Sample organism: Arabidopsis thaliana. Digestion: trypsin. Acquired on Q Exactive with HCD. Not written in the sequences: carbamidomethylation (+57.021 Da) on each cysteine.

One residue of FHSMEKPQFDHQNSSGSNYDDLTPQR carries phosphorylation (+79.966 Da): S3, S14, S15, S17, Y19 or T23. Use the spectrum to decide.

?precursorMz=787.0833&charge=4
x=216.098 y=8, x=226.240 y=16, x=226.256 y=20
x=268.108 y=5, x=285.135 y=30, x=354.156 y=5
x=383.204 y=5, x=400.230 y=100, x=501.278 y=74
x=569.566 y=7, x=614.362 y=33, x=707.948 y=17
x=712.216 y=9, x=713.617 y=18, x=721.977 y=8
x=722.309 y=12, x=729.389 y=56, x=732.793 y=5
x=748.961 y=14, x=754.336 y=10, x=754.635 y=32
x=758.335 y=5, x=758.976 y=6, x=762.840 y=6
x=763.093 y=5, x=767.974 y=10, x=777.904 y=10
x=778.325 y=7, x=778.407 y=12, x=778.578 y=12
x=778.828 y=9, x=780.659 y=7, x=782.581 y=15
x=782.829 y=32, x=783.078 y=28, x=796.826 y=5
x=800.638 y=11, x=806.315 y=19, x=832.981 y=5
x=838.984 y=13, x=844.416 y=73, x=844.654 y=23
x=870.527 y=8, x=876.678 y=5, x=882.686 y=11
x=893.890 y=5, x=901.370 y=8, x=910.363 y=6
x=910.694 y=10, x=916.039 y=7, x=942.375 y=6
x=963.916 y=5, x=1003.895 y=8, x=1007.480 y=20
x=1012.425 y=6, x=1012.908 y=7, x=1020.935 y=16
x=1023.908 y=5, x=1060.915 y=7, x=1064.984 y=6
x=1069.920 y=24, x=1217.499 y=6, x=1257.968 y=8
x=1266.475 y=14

With the modification on S3 there is a fit to b13(3+) at 569.566, b5 at 712.216 and b11(2+) at 732.793; with it on S14 there is not. A modification at S3 accounts for b13(3+) at 569.566, b5 at 712.216 and b11(2+) at 732.793, whereas one at S15 does not. Checked against b13(3+) at 569.566, b5 at 712.216 and b11(2+) at 732.793: S3 fits, no fit for S17. The site turns out to be S3: FHS(ph)MEKPQFDHQNSSGSNYDDLTPQR.

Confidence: secure
Labelled peaks:
b2: 285.135
b3-98: 354.156
y3-17: 383.204
y3: 400.230
y4: 501.278
b13(3+): 569.566
y5: 614.362
b5: 712.216
b18(3+): 713.617
y6: 729.389
b11(2+): 732.793
b19(3+): 767.974
precursor-18(4+): 782.581
precursor-17(4+): 782.829
precursor-17(4+) iso1: 783.078
b12(2+): 796.826
b20(3+): 806.315
y7: 844.416
b21(3+): 844.654
b23(3+): 916.039
b17-98(2+): 963.916
b17-18(2+): 1003.895
y8: 1007.480
b17(2+): 1012.908
b18-98(2+): 1020.935
b18-18(2+): 1060.915
b18(2+): 1069.920
b21-98(2+): 1217.499
b21-17(2+): 1257.968
b21(2+): 1266.475